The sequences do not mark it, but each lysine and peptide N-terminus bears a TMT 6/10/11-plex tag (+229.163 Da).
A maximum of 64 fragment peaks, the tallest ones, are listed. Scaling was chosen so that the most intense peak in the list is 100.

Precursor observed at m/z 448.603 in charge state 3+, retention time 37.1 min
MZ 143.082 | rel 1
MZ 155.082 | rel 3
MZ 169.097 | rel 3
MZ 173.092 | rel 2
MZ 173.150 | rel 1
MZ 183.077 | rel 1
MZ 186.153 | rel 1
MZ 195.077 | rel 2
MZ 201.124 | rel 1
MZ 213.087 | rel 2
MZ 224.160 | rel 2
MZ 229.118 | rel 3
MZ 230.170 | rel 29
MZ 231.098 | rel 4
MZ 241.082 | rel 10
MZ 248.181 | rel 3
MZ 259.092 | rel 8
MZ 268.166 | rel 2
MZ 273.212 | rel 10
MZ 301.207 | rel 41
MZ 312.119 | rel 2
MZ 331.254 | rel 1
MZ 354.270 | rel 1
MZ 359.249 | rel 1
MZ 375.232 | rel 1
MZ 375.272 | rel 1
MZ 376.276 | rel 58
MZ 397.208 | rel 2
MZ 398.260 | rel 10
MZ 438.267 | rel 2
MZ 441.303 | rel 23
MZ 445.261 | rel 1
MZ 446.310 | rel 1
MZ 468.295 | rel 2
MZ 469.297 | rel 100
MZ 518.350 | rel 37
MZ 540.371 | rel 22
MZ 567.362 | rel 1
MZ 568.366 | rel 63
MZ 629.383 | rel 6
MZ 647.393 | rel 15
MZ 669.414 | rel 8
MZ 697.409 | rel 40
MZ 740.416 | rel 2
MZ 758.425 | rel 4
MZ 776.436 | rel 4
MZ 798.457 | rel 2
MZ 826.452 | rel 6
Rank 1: APAVEEAAK
Chance of being right: 99%
PTMs: only the fixed ones; Molecular formula: C54[13C]8H104N12[15N]2O18; Calculated mass: 1342.7862 Da; Explained intensity: 94%; Backbone bonds with an ion: 8 of 8; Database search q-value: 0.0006; Source protein: GH07286p (Dmel\CG13850, Q9VD14); Organism: Drosophila melanogaster; Precursor neutral mass: 1342.787 Da; Residues the ladder does not order: none
Fragment annotation:
  376.276 y1
  224.160 y2^2
  518.350 y3
  647.393 y4
  776.436 y5
  301.207 b1
  398.260 b2
  469.297 b3
  568.366 b4
  697.409 b5
  826.452 b6
  359.249 y1-17
  629.383 y4-18
  758.425 y5-18
  273.212 a1
  441.303 a3
  540.371 a4
  669.414 a5
  798.457 a6
  143.082 int(AA)
  169.097 int(PA)
  201.124 int(VE-28)
  229.118 int(VE)
  231.098 int(EE-28)
  241.082 int(EE-18)
  259.092 int(EE)
  268.166 int(PAV)
  397.208 int(PAVE)
  230.170 tag ion

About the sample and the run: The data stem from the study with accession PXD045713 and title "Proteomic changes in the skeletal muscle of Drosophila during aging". Material from Drosophila melanogaster was analysed. Experimental condition: run type: fraction series; strain: w1118; material: thorax (skeletal muscle), male; mixed conditions: age 1 week and 8 weeks; fraction: 7. Peptides were produced with trypsin as the protease. Run on Orbitrap Fusion, fragmented with HCD.